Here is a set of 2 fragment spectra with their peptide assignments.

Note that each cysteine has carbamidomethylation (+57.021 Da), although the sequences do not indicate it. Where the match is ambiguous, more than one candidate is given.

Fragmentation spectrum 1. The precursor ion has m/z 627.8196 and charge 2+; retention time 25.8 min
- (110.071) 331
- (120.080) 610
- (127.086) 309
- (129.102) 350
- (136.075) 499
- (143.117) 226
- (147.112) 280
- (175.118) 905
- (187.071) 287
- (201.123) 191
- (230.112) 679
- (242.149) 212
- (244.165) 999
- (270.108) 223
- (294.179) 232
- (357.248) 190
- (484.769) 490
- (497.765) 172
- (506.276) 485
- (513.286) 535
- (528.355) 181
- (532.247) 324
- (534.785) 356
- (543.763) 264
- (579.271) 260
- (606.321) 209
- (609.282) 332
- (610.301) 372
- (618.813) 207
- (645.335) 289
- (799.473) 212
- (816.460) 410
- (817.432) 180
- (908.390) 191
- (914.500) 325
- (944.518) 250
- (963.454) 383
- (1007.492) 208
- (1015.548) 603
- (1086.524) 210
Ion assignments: y1 +K 147.112, y2 +P 244.165, y3 +L 357.248, y4 +K(+43.01) 528.355, y7 +GDV 799.473, y8 +D 914.500, y9^2+ +P 506.276, y10^2+ +G 534.785, b2 +GE 187.071, y1-H2O 129.102, y9-NH3^2+ 497.765, prec-H2O^2+ 618.813, internal-GPD 270.108
Proposed sequence: GEGPDGDVK(+43.01)LPK
Assignment confidence: highly likely, 90%
Modified residues: carbamylation on K9
Theoretical neutral mass: 1253.6252 Da
Backbone bonds with an ion: 8 of 11
Observed mass: 1253.625 Da

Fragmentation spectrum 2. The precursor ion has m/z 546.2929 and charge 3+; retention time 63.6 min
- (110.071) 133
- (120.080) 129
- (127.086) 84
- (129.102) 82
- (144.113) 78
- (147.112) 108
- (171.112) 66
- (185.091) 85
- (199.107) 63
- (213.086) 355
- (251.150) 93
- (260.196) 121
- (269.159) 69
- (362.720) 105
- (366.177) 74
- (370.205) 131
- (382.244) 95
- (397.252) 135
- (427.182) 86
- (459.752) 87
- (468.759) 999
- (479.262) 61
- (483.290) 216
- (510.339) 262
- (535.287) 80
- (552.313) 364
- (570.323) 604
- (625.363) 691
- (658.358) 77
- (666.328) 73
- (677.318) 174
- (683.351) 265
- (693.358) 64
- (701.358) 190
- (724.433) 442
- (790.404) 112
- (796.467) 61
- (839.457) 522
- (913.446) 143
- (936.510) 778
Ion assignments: y1 +K 147.112, y2 +L 260.196, y3 +H 397.252, y4 +L 510.339, y5 +D 625.363, y6 +V 724.433, y6^2+ 362.720, y7 +D 839.457, y8 +P 936.510, y8^2+ 468.759, b3 +(+43.01)-TPK 370.205, b4 +I 483.290, b5 +S 570.323, b6 +M 701.358, b8 +PD 913.446, y1-H2O 129.102, y8-H2O^2+ 459.752, b5-H2O 552.313, b6-H2O 683.351, internal-PD-CO 185.091, internal-PD 213.086, internal-LH 251.150, internal-DLH 366.177, internal-PDVD 427.182, internal-DLHL 479.262, internal-PDVDLH 677.318, immonium H 110.071
Proposed sequence: (+43.01)-TPKISMPDVDLHLK
Assignment confidence: highly likely, 85%
Modified residues: carbamylation on the N-terminus
Theoretical neutral mass: 1635.8654 Da
Backbone bonds with an ion: 11 of 13
Observed mass: 1635.857 Da

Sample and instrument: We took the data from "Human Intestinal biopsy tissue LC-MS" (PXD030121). Source organism: Homo sapiens. Proteomic analysis of colon biopsy tissue from ulcerative colitis patients, comparing responders and non-responders to infliximab, and severe versus mild disease without infliximab history. The aim is to identify candidate drug targets and predictors of non-response to infliximab. Sample details: material: colon biopsy tissue; clinical group: severe ulcerative colitis; treatment: none (no infliximab history). The digestion used trypsin. Acquisition details: instrument Orbitrap Exploris 480, fragmentation HCD.